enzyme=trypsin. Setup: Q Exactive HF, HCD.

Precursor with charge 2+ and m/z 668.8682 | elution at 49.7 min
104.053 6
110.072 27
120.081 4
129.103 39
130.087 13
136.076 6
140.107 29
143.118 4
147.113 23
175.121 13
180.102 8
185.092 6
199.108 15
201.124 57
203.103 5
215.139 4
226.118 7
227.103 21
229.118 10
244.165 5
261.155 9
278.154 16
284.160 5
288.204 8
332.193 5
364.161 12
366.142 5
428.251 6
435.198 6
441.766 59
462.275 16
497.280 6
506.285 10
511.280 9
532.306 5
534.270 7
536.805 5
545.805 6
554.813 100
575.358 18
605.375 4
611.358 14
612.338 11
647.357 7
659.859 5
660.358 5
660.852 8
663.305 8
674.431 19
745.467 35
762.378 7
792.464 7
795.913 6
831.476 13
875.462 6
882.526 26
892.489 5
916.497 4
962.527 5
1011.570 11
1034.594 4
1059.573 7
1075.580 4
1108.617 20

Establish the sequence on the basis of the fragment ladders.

Precursor record: m/z 668.8682 | charge 2+ | neutral mass 1335.722 Da.

Start at 19.018 (water plus a proton) and follow the y series from the C-terminus:
y1 147.113: +128.095 = K
y2 278.154: +131.041 = M
y ion 462.275: +184.121 = possibly A + L/I (order not shown)
y ion 575.358: +113.083 = L/I
y ion 674.431: +99.073 = V
y ion 745.467: +71.036 = A
y ion 882.526: +137.059 = H
y ion 1011.570: +129.044 = E
y ion 1108.617: +97.047 = P
Last y ion to MH+: 228.11 = possibly D + L/I, or E + V, or M + P (order not shown)

From a start of one proton (1.007), the b ions read from the N-terminal end:
b2 229.118: +228.111 = possibly D + L/I, or E + V, or M + P (order not shown)
b ion 663.305: +434.187 = unidentified residues
b ion 762.378: +99.073 = V
b ion 875.462: +113.084 = L/I
b ion 1059.573: +184.111 = possibly A + L/I (order not shown)
MH+ - H2O - last b ion: 259.15 = possibly K + M (order not shown)

The steps fix <gap 228.111>PEHAVL<gap 184.111>MK, where a mass stands for residues that they leave open. L stands for leucine or isoleucine, which have the same mass.

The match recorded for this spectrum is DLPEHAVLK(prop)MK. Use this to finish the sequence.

228.111: DL, 228.111 by calculation
184.111: K(prop), 184.121 by calculation
Whole peptide: calculated 1335.722 Da, measured 1335.722.

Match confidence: probable, 90%
Marked peaks:
immonium M: 104.053
immonium H: 110.072
y1-H2O: 129.103
y1-NH3: 130.087
y1: 147.113
internal-PE-CO: 199.108
a2: 201.124
internal-PE: 227.103
b2: 229.118
y2: 278.154
internal-PEH: 364.161
internal-PEHA: 435.198
y7 2+: 441.766
y3: 462.275
y8-H2O 2+: 497.280
y8 2+: 506.285
internal-PEHAV: 534.270
y9-H2O 2+: 545.805
y9 2+: 554.813
y4: 575.358
y10 2+: 611.358
p-H2O 2+: 659.859
p-NH3 2+: 660.358
b6: 663.305
y5: 674.431
y6: 745.467
b7: 762.378
b8: 875.462
y7: 882.526
y8: 1011.570
b9: 1059.573
y9: 1108.617